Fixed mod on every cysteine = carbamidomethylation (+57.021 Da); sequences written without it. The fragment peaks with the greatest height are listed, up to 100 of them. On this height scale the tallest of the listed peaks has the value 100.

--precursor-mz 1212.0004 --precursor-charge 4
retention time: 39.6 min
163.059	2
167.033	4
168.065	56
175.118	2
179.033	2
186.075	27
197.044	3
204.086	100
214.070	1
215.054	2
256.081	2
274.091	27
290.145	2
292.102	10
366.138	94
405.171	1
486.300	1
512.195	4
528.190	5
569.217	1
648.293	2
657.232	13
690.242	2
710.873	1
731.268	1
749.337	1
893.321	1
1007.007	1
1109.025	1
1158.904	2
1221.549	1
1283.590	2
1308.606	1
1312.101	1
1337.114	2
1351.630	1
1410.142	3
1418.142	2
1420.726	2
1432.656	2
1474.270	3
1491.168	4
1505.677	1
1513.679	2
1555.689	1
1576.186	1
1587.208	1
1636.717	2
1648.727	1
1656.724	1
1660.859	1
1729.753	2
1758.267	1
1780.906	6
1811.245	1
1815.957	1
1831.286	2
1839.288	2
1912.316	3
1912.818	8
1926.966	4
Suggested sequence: SLGSGGSVSQLFSN(HexNAc6Hex6Fuc1NeuAc1)FTGSVDDR, probability 90%
Mods: an N-glycan of composition HexNAc6Hex6Fuc1NeuAc1 on N14; Monoisotopic mass: 4843.9811 Da; Share of listed intensity explained: 80%; Cleavages seen: 5 of 21; Residues whose order the peaks leave open: S1-F15, G17-V19
Peak identities: 204.086 = ox HexNAc, 366.138 = ox HexHexNAc, 168.065 = ox HexNAc-2H2O, 274.091 = ox NeuAc-H2O, 186.075 = ox HexNAc-H2O, 657.232 = ox HexHexNAcNeuAc, 292.102 = ox NeuAc, 528.190 = ox Hex2HexNAc, 512.195 = ox HexHexNAcFuc, 290.145 = y2, 175.118 = y1, 1283.590 = Y1+Fuc++, 648.293 = y6, 1109.025 = Y0++, 1555.689 = y14-NH3, 1312.101 = Y2++, 749.337 = y7, 405.171 = y3

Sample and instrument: Peptides were produced with trypsin as the protease. For these spectra the fragmentation method was HCD.